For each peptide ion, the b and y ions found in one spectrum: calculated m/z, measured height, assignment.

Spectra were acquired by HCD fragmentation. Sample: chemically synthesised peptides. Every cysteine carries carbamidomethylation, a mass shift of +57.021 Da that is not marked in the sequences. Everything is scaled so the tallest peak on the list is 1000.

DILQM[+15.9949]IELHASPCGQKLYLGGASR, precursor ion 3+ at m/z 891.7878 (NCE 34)
175.119	384 y1,
229.118	1000 b2,
342.202	339 b3,
390.210	91 y4,
447.231	525 y5,
470.261	146 b4,
560.315	396 y6,
617.296	163 b5,
703.864	355 y13^2,
723.378	807 y7,
747.380	161 y14^2,
782.899	153 y15^2,
836.462	767 y8,
851.428	406 y16^2,
907.970	118 y17^2,
964.557	258 y9,
972.491	191 y18^2,
972.507	191 b8,
1029.033	121 y19^2,
1092.616	79 y10,
1102.551	96 y20^2,
1149.637	174 y11,
1309.668	87 y12,
1406.721	488 y13,
1493.753	255 y14,
1564.790	209 y15

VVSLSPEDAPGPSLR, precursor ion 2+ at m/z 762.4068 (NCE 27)
175.119	20 y1,
199.144	151 b2,
286.176	160 b3,
288.203	4 y2,
399.260	33 b4,
472.288	18 y4,
486.292	94 b5,
519.764	288 y10^2,
529.309	21 y5,
563.280	133 y11^2,
583.345	3 b6,
619.822	10 y12^2,
626.362	320 y6,
663.338	29 y13^2,
697.399	171 y7,
712.873	8 y14^2,
812.426	66 y8,
827.415	5 b8,
898.452	19 b9,
941.469	38 y9,
1038.521	1000 y10,
1125.553	403 y11,
1238.638	61 y12,
1325.670	189 y13

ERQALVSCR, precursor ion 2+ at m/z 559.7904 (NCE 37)
175.119	443 y1,
286.151	289 b2,
335.150	81 y2,
349.203	27 b6^2,
414.210	36 b3,
422.182	352 y3,
485.247	78 b4,
495.269	1000 y8^2,
521.250	450 y4,
598.331	228 b5,
634.334	334 y5,
697.399	325 b6,
705.371	446 y6,
784.431	138 b7,
833.430	587 y7,
944.462	92 b8

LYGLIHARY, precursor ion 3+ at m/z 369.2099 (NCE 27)
182.081	47 y1,
273.643	263 y4^2,
277.155	33 b2,
330.185	260 y5^2,
334.176	206 b3,
338.182	32 y2,
386.727	114 y6^2,
409.219	248 y3,
415.238	1000 y7^2,
447.260	13 b4,
496.769	926 y8^2,
546.278	770 y4,
659.362	353 y5,
772.446	48 y6,
829.468	124 y7

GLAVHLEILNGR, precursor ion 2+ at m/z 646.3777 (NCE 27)
171.113	159 b2,
175.119	114 y1,
242.150	566 b3,
341.218	109 b4,
346.183	162 y3,
407.743	69 y7^2,
459.267	177 y4,
476.272	910 y8^2,
478.277	391 b5,
525.806	438 y9^2,
561.325	454 y10^2,
572.352	179 y5,
591.361	289 b6,
701.394	604 y6,
720.404	110 b7,
814.478	812 y7,
833.488	95 b8,
946.572	108 b9,
951.537	1000 y8,
1050.605	111 y9

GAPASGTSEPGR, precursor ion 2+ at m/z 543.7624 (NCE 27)
129.066	10 b2,
175.119	8 y1,
226.119	36 b3,
297.156	29 b4,
329.193	52 y3,
384.188	27 b5,
441.209	8 b6,
458.236	15 y4,
479.733	1000 y10^2,
545.268	42 y5,
703.337	99 y7,
790.369	143 y8,
861.406	47 y9,
958.459	25 y10

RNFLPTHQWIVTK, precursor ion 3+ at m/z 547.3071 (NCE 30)
147.113	375 y1,
248.160	518 y2,
266.156	61 b4^2,
271.151	33 b2,
314.682	16 b5^2,
347.229	188 y3,
387.729	14 y6^2,
418.220	264 b3,
433.735	247 b7^2,
456.259	243 y7^2,
460.313	82 y4,
497.764	1000 b8^2,
531.304	507 b4,
555.309	111 y9^2,
590.804	962 b9^2,
628.357	34 b5,
646.392	284 y5,
647.346	674 b10^2,
685.385	96 y11^2,
696.880	294 b11^2,
729.404	481 b6,
747.404	60 b12^2,
774.451	274 y6,
866.463	176 b7,
911.510	117 y7,
994.522	61 b8,
1012.557	54 y8,
1109.610	57 y9

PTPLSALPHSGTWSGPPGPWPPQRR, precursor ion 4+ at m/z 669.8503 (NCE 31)
175.119	314 y1,
199.108	819 b2,
296.160	279 b3,
327.196	102 y5^2,
622.836	89 y11^2,
633.984	591 y17^3,
666.334	836 y18^3,
756.719	507 y21^3,
777.451	676 b8,
794.414	845 y22^3,
826.764	484 y23^3,
838.426	250 y15^2,
839.464	130 y6,
842.428	103 b17^2,
860.447	228 y24^3,
881.942	321 y16^2,
919.465	102 b19^2,
950.472	915 y17^2,
998.998	1000 y18^2,
1134.575	262 y21^2,
1191.117	205 y22^2

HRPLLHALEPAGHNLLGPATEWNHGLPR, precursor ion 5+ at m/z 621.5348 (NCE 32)
175.119	237 y1,
272.172	267 y2,
290.172	93 y5^2,
309.198	48 b5^2,
377.727	561 b6^2,
385.256	44 y3,
413.246	526 b7^2,
426.551	34 y11^3,
440.233	109 y7^2,
442.277	281 y4,
469.788	135 b8^2,
515.280	1000 b14^3,
534.309	510 b9^2,
552.974	252 b15^3,
555.278	166 y9^2,
579.336	219 y5,
617.388	316 b5,
639.323	344 y11^2,
646.865	358 b12^2,
667.834	553 y12^2,
679.685	195 y19^3,
693.379	222 y6,
715.394	148 b13^2,
724.376	300 y13^2,
760.394	121 y21^3,
772.416	164 b14^2,
780.918	107 y14^2,
784.073	68 y22^3,
879.458	200 y7,
1109.549	78 y9,
1180.586	51 y10

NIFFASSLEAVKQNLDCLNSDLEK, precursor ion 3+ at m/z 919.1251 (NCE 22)
147.113	21 y1,
228.134	562 b2,
276.155	26 y2,
375.203	343 b3,
389.239	22 y3,
504.266	14 y4,
522.271	114 b4,
547.245	14 y9^2,
591.298	20 y5,
593.308	99 b5,
660.809	13 y11^2,
680.340	39 b6,
705.341	62 y6,
718.383	35 b13^2,
724.838	26 y12^2,
775.404	59 b14^2,
788.885	204 y13^2,
818.425	56 y7,
831.946	78 b15^2,
838.420	85 y14^2,
873.938	102 y15^2,
889.460	22 b16^2,
938.459	170 y16^2,
969.475	21 b17^2,
978.456	76 y8,
995.002	90 y17^2,
1009.499	30 b9,
1038.518	116 y18^2,
1080.536	44 b10,
1082.034	341 y19^2,
1083.038	178 b19^2,
1093.483	141 y9,
1117.552	336 y20^2,
1179.604	59 b11,
1191.086	543 y21^2,
1206.567	24 y10,
1264.620	1000 y22^2

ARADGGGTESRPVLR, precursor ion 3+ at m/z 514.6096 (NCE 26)
175.119	187 y1,
228.146	34 b2,
343.664	29 b8^2,
364.232	1000 y6^2,
414.210	185 b4,
484.324	182 y4,
528.253	26 b6,
529.752	194 b11^2,
564.810	429 y11^2,
585.274	48 b7,
622.323	96 y12^2,
627.813	109 b13^2,
657.842	364 y13^2,
684.355	353 b14^2,
686.322	41 b8,
815.364	396 b9

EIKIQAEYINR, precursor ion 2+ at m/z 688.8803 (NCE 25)
175.119	47 y1,
243.134	60 b2,
289.162	72 y2,
371.229	138 b3,
402.246	49 y3,
447.227	5 y7^2,
484.313	302 b4,
488.261	9 b8^2,
503.769	19 y8^2,
565.309	162 y4,
567.817	1000 y9^2,
612.372	98 b5,
624.359	381 y10^2,
683.409	38 b6,
694.352	189 y5,
765.389	402 y6,
812.451	24 b7,
893.448	761 y7,
975.515	12 b8,
1006.532	562 y8,
1088.599	16 b9,
1134.627	104 y9,
1202.642	9 b10

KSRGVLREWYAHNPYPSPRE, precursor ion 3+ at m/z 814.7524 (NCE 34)
148.060	82 y1,
304.162	37 y2,
372.235	84 b3,
399.259	85 b7^2,
401.214	96 y3,
463.780	125 b8^2,
488.246	40 y4,
548.762	25 y9^2,
585.299	425 y5,
638.352	45 b10^2,
673.870	129 b11^2,
742.399	234 b12^2,
748.362	81 y6,
799.421	509 b13^2,
845.415	1000 y7,
847.947	73 b14^2,
929.479	190 b15^2,
959.458	232 y8,
1036.011	108 y17^2,
1096.517	81 y9,
1167.554	53 y10

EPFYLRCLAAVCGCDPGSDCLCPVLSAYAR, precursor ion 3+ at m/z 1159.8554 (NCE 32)
175.119	130 y1,
227.103	26 b2,
246.156	113 y2,
374.171	41 b3,
409.219	141 y3,
438.751	32 y8^2,
480.257	173 y4,
518.766	31 y9^2,
567.289	600 y5,
611.308	40 b10^2,
680.373	354 y6,
779.441	71 y7,
806.420	48 b6,
833.390	314 y15^2,
876.494	1000 y8,
890.903	22 y16^2,
966.450	41 b7,
1036.524	502 y9,
1079.534	71 b8,
1149.609	143 y10,
1150.571	212 b9,
1221.609	182 b10,
1309.639	183 y11,
1320.677	196 b11,
1424.666	132 y12,
1480.708	48 b12,
1511.698	58 y13,
1568.720	73 y14,
1665.772	242 y15,
1812.787	108 b15